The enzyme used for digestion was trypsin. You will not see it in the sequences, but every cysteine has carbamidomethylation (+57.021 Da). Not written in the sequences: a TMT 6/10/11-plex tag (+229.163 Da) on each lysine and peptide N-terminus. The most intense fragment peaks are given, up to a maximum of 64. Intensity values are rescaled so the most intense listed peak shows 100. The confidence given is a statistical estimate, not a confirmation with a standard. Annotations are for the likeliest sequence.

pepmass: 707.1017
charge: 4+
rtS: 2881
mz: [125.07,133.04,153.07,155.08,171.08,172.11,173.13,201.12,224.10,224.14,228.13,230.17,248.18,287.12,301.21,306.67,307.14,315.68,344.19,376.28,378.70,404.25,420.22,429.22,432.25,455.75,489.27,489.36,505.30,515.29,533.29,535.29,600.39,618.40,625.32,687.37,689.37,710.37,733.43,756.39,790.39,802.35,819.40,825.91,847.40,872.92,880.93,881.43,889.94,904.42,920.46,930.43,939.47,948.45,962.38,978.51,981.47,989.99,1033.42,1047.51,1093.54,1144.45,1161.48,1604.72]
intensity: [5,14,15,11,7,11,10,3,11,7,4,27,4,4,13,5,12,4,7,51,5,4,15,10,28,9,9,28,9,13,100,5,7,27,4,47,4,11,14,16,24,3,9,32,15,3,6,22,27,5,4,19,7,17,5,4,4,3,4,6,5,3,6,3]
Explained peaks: 376.28 y1 | 489.36 y2 | 618.40 y3 | 733.43 y4 | 978.51 y6 | 1093.54 y7 | 625.32 y8²⁺ | 710.37 y10²⁺ | 790.39 y11²⁺ | 825.91 y12²⁺ | 889.94 y13²⁺ | 939.47 y14²⁺ | 989.99 y15²⁺ | 301.21 b1 | 432.25 b2 | 533.29 b3 | 687.37 b5 | 847.40 b6 | 948.45 b7 | 1047.51 b8 | 600.39 y3-H2O | 880.93 y13-H2O²⁺ | 881.43 y13-NH3²⁺ | 515.29 b3-H2O | 930.43 b7-H2O | 404.25 a2 | 505.30 a3 | 819.40 a6 | 920.46 a7 | 155.08 internal PG | 173.13 internal TV-CO | 201.12 internal TV | 228.13 internal VQ | 133.04 Imm-C(cam) | 230.17 whole tag
Interpretation: AMTPGCTVQACGLRDNMDELK
Confidence in the match: 99%
Alternatives: -
Mods: only the fixed ones | Molecular formula: C110[13C]8H199N31[15N]2O38S4 | Precursor mass error: +1.1 ppm | Explained intensity: 76% | Bond coverage: 17 of 20 | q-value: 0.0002